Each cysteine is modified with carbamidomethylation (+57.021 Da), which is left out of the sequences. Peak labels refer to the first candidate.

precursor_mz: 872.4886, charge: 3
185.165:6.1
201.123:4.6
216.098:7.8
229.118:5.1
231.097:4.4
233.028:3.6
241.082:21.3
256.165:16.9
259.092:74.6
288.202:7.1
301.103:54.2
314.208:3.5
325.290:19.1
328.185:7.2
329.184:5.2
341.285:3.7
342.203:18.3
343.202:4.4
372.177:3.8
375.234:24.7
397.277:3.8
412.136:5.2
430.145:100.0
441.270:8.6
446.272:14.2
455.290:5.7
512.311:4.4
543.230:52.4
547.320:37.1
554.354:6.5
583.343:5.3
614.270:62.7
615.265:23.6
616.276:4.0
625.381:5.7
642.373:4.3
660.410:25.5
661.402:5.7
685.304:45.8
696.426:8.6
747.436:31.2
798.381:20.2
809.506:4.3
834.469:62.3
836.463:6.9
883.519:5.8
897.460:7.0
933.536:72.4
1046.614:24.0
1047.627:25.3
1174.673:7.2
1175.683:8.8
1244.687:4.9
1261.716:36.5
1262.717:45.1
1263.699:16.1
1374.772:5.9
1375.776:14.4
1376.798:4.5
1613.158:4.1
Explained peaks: 288.20: y2 +LR; 375.23: y3 +S; 446.27: y4 +A; 547.32: y5 +T; 660.41: y6 +I; 747.44: y7 +S; 834.47: y8 +S; 933.54: y9 +V; 1046.61: y10 +I; 1174.67: y11 +Q; 329.18: int. TNL; 1175.68: y11 iso1
Sequences that fit:
1. [Acetyl]-RPTYTNLNRLIGQIVSSITASLR, probability 90%
Modified residues: acetylation on the N-terminus
Formula: C114H195N35O35
Precursor error: -4.4 ppm
Explained intensity: 28%
Bonds covered: 10 of 22

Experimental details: Sample: Homo sapiens. The sample: material: cell line; strain: COV318. Acquired with HCD fragmentation.